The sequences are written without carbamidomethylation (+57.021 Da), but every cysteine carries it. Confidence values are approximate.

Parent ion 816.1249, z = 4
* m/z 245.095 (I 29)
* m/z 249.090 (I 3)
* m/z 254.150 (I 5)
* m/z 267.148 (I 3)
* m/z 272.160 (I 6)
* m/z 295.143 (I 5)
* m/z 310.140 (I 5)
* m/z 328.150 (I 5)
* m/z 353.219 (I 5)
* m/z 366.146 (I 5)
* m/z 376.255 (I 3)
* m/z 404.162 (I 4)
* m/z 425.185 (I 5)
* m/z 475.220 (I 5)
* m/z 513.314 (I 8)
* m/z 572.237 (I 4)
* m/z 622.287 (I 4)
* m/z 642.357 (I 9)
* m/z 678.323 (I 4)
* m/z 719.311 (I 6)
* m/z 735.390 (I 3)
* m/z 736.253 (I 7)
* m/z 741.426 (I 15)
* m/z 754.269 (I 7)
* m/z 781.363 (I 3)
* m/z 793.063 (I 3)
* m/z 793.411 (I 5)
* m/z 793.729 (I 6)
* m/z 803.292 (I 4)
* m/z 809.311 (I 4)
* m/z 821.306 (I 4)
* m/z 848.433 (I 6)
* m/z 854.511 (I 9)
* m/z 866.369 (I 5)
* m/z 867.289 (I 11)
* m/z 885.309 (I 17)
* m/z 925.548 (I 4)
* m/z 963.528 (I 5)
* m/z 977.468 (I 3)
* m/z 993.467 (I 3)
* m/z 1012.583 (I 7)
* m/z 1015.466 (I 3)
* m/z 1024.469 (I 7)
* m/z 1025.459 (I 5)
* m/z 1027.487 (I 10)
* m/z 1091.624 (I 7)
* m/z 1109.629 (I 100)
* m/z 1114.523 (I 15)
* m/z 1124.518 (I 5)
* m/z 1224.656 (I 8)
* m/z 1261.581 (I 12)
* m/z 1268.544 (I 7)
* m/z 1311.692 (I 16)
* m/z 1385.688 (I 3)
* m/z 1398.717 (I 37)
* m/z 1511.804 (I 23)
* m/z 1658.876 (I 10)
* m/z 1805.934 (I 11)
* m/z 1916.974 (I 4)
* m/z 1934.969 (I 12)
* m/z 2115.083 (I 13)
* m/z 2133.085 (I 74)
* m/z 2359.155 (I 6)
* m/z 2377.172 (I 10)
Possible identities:
- AFM(ox)TDDGMPM(ox)PTEFFLSSDPSAIVEHTKK [0.98]
Modifications: oxidation on M3 and oxidation on M10; Calculated mass: 3260.4716 Da; Error: -0.3 ppm; Bonds covered: 19 of 28; Neutral mass: 3260.470 Da; Order not fixed by the main ion series: A1-M3, T4-G7, P9-M10, P11-T12, T27-K29
Ions assigned:
internal PM(ox)	245.10
internal M(ox)T	249.09
internal SAI-H2O	254.15
internal FF-CO	267.15
internal SAI	272.16
internal FF	295.14
internal PTE-H2O	310.14
internal PTE	328.15
b3	366.15
y3	376.26
internal PTEF	475.22
y4	513.31
internal PM(ox)PTE	572.24
internal PTEFF	622.29
y5	642.36
internal PM(ox)PTEF	719.31
b7-H2O	736.25
y6	741.43
b7	754.27
y21+++	793.06
y7	854.51
b8	885.31
y8	925.55
y9	1012.58
y10-H2O	1091.62
y10	1109.63
y11	1224.66
y12	1311.69
y13	1398.72
y14	1511.80
y15	1658.88
y16	1805.93
y17-H2O	1916.97
y17	1934.97
y19-H2O	2115.08
y19	2133.09
y21-H2O	2359.16
y21	2377.17

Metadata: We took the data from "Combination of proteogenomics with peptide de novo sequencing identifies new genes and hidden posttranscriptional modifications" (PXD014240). The sample is from Sordaria macrospora. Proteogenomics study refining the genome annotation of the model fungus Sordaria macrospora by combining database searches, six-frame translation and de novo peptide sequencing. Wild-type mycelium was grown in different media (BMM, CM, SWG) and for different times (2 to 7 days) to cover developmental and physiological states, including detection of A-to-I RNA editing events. Conditions of this sample: strain: R19027 (wild type); genotype: wild type; genome: PRJNA391581; material: mycelium; time: 7 days; medium: BMM liquid medium; method: trypsin digestion, pH 8. Proteolysis: trypsin.